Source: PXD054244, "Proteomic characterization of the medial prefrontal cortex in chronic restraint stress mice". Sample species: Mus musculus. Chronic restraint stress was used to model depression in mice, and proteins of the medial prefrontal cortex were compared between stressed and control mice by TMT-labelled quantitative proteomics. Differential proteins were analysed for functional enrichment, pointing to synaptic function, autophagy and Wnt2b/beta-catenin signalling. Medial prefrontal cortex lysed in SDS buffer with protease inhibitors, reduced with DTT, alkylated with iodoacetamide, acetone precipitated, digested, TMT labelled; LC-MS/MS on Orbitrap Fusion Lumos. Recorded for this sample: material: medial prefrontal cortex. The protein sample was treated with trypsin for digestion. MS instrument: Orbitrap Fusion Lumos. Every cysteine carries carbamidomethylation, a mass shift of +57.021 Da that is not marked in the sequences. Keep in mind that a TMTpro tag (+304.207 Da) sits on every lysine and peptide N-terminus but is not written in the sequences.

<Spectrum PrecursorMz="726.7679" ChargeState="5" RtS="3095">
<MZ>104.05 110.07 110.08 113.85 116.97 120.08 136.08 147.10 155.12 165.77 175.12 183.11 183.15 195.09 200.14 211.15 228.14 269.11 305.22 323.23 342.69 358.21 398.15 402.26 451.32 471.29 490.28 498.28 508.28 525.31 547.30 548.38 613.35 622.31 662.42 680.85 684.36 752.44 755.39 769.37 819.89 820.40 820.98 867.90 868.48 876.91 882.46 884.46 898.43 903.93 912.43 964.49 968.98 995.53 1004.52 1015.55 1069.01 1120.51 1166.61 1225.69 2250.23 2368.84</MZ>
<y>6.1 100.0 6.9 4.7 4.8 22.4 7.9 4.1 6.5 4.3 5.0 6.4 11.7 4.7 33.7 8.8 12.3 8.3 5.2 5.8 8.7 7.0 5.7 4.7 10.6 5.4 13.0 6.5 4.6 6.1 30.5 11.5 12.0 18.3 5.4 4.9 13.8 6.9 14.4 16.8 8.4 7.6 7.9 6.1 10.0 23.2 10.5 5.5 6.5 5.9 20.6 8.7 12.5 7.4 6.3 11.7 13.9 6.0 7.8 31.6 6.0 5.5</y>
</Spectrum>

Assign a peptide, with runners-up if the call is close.
SDDFLLGNHGYDNALAEMHPIFLAHGPAFR
Certainty: 99%
Could also be: none found

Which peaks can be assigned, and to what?
| m/z | ion |
|---|---|
| 175.12 | y1 +R |
| 490.28 | y4 +PAF |
| 547.30 | y5 +G |
| 684.36 | y6 +H |
| 342.69 | y6^2+ |
| 755.39 | y7 +A |
| 868.48 | y8 +L |
| 1015.55 | y9 +F |
| 508.28 | y9^2+ |
| 1225.69 | y11 +PI |
| 613.35 | y11^2+ |
| 622.31 | b3 +SDD |
| 769.37 | b4 +F |
| 882.46 | b5 +L |
| 995.53 | b6 +L |
| 1166.61 | b8 +GN |
| 680.85 | b10^2+ +HG |
| 819.89 | b12^2+ +YD |
| 876.91 | b13^2+ +N |
| 912.43 | b14^2+ +A |
| 968.98 | b15^2+ +L |
| 1069.01 | b17^2+ +AE |
| 867.90 | b13-H2O^2+ |
| 903.93 | b14-NH3^2+ |
| 183.15 | int PI-CO |
| 195.09 | int HG |
| 211.15 | int PI |
| 269.11 | int MH |
| 358.21 | int PIF |
| 398.15 | int EMH |
| 104.05 | imm(M) |
| 110.07 | imm(H) |
| 120.08 | imm(F) |
| 136.08 | imm(Y) |
| 305.22 | tag ion |

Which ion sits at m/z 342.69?
The ion at m/z 342.69 is y6^2+, corresponding to the last 6 residues (HGPAFR), charge 2+.

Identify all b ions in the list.
b3, b4, b5, b6, b8, b10, b12, b13, b14, b15 and b17.